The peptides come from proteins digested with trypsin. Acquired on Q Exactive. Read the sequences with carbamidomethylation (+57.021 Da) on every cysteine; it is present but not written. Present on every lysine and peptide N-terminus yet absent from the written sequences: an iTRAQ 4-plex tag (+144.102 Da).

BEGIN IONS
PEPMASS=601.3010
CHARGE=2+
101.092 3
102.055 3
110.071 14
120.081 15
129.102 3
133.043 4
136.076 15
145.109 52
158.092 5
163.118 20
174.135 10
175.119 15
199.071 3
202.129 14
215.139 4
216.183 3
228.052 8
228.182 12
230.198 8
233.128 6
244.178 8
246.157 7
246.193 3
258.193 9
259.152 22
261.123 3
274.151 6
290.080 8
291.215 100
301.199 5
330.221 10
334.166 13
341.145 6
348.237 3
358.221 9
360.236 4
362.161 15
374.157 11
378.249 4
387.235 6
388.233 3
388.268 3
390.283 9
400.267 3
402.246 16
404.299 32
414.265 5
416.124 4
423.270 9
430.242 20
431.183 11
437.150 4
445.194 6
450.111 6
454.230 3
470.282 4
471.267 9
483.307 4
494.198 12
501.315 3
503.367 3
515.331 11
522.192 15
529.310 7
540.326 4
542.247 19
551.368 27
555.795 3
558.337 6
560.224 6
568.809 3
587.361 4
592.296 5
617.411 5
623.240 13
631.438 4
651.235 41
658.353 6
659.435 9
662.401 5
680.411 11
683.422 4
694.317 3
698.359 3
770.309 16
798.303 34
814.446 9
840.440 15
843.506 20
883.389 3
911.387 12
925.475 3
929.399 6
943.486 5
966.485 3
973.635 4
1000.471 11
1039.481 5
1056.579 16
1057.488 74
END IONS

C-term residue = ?
Lysine, written K.

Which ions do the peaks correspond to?
mz,ion
291.215,y1 +K
404.299,y2 +L
551.368,y3 +F
680.411,y4 +E
840.440,y5 +C
1000.471,y6 +C
202.129,b1 +G
362.161,b2 +C
522.192,b3 +C
651.235,b4 +E
798.303,b5 +F
911.387,b6 +L
662.401,y4-18
174.135,a1
334.166,a2
494.198,a3
623.240,a4
770.309,a5
883.389,a6
592.296,prec-18^2
437.150,internal CEF
450.111,internal CCE
102.055,imm(E)
120.081,imm(F)
133.043,imm(C(cam))
145.109,tag ion

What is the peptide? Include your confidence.
GCCEFLK
Confidence: almost certain, 99%
Also possible: none